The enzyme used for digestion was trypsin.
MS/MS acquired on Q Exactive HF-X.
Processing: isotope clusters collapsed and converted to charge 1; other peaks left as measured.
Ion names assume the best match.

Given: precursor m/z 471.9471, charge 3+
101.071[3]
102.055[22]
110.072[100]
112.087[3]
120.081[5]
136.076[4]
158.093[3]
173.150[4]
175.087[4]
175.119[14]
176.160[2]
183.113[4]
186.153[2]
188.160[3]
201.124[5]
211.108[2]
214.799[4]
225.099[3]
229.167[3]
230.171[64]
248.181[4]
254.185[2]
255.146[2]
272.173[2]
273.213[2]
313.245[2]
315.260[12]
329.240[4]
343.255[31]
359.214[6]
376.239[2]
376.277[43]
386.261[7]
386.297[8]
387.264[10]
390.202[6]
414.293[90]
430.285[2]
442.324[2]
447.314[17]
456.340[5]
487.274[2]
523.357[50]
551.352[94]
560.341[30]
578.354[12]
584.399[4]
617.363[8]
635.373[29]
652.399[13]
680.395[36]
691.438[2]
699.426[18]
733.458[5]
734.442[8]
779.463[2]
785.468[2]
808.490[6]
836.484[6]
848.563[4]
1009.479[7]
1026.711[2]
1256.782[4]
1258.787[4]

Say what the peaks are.
101.071 [immonium Q]; 110.072 [immonium H]; 230.171 [tag ion]; 315.260 [a1]; 343.255 [b1]; 376.277 [y1]; 430.285 [y2-NH3]; 447.314 [y2]; 456.340 [b2]; 560.341 [y3-H2O]; 578.354 [y3]; 584.399 [b3]; 699.426 [b4]; 808.490 [a5]; 836.484 [b5]

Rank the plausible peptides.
{"(tmt)-LIQDHMAK(tmt)": "confident"}

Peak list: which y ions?
y1, y2 and y3.

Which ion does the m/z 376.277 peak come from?
m/z 376.277 is y1: the last residue (K), charge 1+.

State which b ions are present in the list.
b1, b2, b3, b4 and b5.